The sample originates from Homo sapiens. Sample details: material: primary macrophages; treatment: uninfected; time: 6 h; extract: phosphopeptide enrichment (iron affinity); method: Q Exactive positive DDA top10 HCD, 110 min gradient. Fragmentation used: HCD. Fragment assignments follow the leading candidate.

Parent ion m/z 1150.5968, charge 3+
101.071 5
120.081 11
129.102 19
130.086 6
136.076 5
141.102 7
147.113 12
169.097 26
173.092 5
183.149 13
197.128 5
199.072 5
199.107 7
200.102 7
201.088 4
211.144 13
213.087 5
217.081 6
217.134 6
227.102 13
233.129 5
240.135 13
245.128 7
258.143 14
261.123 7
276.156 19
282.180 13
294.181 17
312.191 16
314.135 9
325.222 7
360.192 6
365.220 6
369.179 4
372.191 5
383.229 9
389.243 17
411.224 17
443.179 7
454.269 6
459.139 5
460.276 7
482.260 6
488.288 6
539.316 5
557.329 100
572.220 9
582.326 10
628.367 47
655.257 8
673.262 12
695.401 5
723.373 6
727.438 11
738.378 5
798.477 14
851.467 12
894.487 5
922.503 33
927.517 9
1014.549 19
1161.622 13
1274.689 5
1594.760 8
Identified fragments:
101.071 Q immonium
120.081 F immonium
129.102 y1-H2O+
130.086 y1-NH3+
136.076 Y immonium
141.102 internal-AP-CO
147.113 y1+
169.097 internal-AP
173.092 internal-TA
183.149 internal-PL-CO
199.072 internal-ES-H2O
199.107 internal-TP
200.102 internal-AQ
201.088 internal-EA
211.144 internal-PL
217.081 internal-ES
227.102 internal-PE
233.129 internal-PY-CO
240.135 internal-APA
258.143 y2-H2O+
261.123 internal-PY
276.156 y2+
282.180 internal-LAP
294.181 internal-TPL-H2O
312.191 internal-TPL
314.135 internal-PES
360.192 internal-PYV
372.191 b3-NH3+
383.229 internal-PLTA
389.243 y3+
411.224 internal-LAPE
443.179 internal-PESE
454.269 internal-PLTAA
460.276 y4+
488.288 b4+
539.316 y5-H2O+
557.329 y5+
572.220 internal-PESEE
582.326 internal-PLTAAQ
628.367 y6+
723.373 internal-PYVSYL
727.438 y7+
738.378 b6+
798.477 y8+
851.467 b7+
922.503 b8+
927.517 y9+
1014.549 y10+
1161.622 y11+
1274.689 y12+
1594.760 b14+
Interpretation: KPYVSYLAPESEETPLTAAQLFSEAVAPAIEK
Posterior probability: 99%
PTMs: none; Formula: C158H245N35O51; Theoretical neutral mass: 3448.7654 Da; Precursor error: +0.9 ppm; Bond coverage: 17 of 31; Protein match: Large ribosomal subunit protein mL41 (MRPL41, Q8IXM3); Taxon: Homo sapiens